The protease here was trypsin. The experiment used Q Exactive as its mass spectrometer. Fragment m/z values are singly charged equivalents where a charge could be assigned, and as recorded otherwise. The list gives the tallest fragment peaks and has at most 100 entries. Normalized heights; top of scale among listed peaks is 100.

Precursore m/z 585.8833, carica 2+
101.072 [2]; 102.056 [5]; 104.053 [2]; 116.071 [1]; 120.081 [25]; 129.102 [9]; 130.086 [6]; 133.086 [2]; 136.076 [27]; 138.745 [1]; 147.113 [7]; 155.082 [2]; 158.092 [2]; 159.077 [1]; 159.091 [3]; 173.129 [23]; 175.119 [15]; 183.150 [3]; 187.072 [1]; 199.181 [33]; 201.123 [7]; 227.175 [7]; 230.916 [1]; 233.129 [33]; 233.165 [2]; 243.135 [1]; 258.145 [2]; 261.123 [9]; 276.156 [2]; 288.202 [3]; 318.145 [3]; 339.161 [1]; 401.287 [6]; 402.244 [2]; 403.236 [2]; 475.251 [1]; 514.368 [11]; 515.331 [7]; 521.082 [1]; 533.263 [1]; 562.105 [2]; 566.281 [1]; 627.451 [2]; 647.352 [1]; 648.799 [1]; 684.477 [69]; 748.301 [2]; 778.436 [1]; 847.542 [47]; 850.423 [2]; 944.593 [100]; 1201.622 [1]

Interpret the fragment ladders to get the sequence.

The precursor has m/z 585.8833 and charge 2+, which gives a neutral mass of 1169.752 Da.

Here is the y series, read from the C-terminus and starting from water plus a proton (19.018):
y1 175.119: +156.101 = R
y2 288.202: +113.083 = L/I
y3 401.287: +113.085 = L/I
y4 514.368: +113.081 = L/I
y5 627.451: +113.083 = L/I
y6 684.477: +57.026 = G
y7 847.542: +163.065 = Y
y8 944.593: +97.051 = P
Subtracting the last y ion from MH+: 226.17 = maybe L/I + L/I

From these steps alone: (226.17 Da)PYGLLLLR. Mass does not tell L from I, so L stands for either.

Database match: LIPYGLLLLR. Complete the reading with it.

- LI: calculated 226.168, observed 226.17
Whole peptide: calculated 1169.754 Da, measured 1169.752.

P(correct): 99%
Ions assigned: {"175.119": "y1", "288.202": "y2", "401.287": "y3", "514.368": "y4", "627.451": "y5", "684.477": "y6", "847.542": "y7", "944.593": "y8", "227.175": "b2", "158.092": "y1-NH3", "199.181": "a2", "233.129": "int PY-CO", "261.123": "int PY", "318.145": "int PYG", "136.076": "immonium Y"}